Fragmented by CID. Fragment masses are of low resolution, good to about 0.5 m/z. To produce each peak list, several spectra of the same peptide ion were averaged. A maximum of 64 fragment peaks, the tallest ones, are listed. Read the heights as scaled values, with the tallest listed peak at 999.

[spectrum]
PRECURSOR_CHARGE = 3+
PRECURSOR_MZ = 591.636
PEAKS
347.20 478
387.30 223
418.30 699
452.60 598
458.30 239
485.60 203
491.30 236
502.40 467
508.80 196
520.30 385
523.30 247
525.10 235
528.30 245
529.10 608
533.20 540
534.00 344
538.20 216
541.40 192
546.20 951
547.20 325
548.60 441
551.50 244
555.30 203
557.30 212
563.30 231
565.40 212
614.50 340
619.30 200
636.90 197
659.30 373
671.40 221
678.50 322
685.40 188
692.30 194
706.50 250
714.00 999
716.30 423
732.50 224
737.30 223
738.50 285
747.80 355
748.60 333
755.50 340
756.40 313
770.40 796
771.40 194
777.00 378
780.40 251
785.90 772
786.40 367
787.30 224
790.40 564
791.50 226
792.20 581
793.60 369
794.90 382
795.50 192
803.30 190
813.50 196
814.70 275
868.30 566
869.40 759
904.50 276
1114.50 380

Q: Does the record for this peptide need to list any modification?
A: Modifications to report: none.

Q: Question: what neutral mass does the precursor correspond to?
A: In daltons, 1771.886, from (m/z − 1.00728) × 3.

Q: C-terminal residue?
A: Arginine (R)

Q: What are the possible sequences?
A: AIGDQWVVTSGLQAGDR, 99%

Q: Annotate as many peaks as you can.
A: 347.20: y3; 418.30: y4; 546.20: y5; 659.30: y6; 716.30: y7; 803.30: y8; 904.50: y9; 452.60: y9^2+; 502.40: y10^2+; 794.90: y15^2+; 671.40: b6; 770.40: b7; 869.40: b8; 485.60: b9^2+; 1114.50: b11; 614.50: b12^2+; 678.50: b13^2+; 714.00: b14^2+; 547.20: y5 isotope; 771.40: b7 isotope

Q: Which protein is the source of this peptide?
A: Multidrug resistance protein MdtE (mdtE, P37636), residues 338 to 354.

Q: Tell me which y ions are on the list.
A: y3, y4, y5, y6, y7, y8, y9, y10 and y15.

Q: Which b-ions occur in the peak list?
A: b6, b7, b8, b9, b11, b12, b13 and b14.